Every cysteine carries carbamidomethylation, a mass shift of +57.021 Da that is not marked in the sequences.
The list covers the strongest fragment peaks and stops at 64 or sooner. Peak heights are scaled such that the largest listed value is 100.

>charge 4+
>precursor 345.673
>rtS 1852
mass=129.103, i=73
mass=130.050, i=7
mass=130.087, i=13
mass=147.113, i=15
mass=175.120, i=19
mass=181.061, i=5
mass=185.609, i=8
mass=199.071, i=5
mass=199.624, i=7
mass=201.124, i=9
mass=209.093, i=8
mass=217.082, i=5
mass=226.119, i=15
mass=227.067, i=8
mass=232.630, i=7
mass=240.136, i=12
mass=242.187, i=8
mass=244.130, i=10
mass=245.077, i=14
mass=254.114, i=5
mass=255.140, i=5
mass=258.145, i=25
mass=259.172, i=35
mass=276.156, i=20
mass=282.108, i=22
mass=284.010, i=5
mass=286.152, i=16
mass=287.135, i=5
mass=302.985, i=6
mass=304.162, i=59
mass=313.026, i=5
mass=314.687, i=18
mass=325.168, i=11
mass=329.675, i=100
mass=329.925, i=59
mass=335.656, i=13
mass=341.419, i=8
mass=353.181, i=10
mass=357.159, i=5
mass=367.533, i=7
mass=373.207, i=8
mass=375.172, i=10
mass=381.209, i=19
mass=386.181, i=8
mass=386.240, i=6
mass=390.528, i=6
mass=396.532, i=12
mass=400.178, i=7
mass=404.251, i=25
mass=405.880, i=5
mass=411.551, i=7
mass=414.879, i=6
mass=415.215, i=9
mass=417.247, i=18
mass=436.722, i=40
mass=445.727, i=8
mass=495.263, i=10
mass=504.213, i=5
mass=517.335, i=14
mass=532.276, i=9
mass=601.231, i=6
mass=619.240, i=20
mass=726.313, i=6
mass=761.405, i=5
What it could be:
* M(ox)DKVEDELKEK: 99%
Modifications: oxidation on M1
Calculated mass: 1378.6650 Da
Intensity explained: 54%
Bonds covered: 9 of 10
Protein match: Structural maintenance of chromosomes protein 1A (SMC1A, Q14683)
Location: 256-266
Taxon: Homo sapiens
Precursor neutral mass: 1378.663 Da
Order not fixed by the main ion series: D6-E7
Fragment matches:
y(1)-H2O 129.10
y(1)-NH3 130.09
y(1) 147.11
b(2)-CH4SO 199.07
y(2)-H2O 258.15
y(4)(2+) 259.17
y(2) 276.16
y(5)-H2O(2+) 314.69
precursor-CH4SO(4+) 329.68
precursor-CH4SO(4+)+i 329.93
precursor-NH3(4+) 341.42
y(9)(3+) 373.21
y(6)(2+) 381.21
y(3)-H2O 386.24
y(3) 404.25
y(10)(3+) 411.55
y(7)-H2O(2+) 436.72
y(7)(2+) 445.73
y(8)(2+) 495.26
y(4) 517.34
y(6) 761.41

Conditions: Sample organism: Homo sapiens. The protease used was trypsin. Fragmentation: HCD.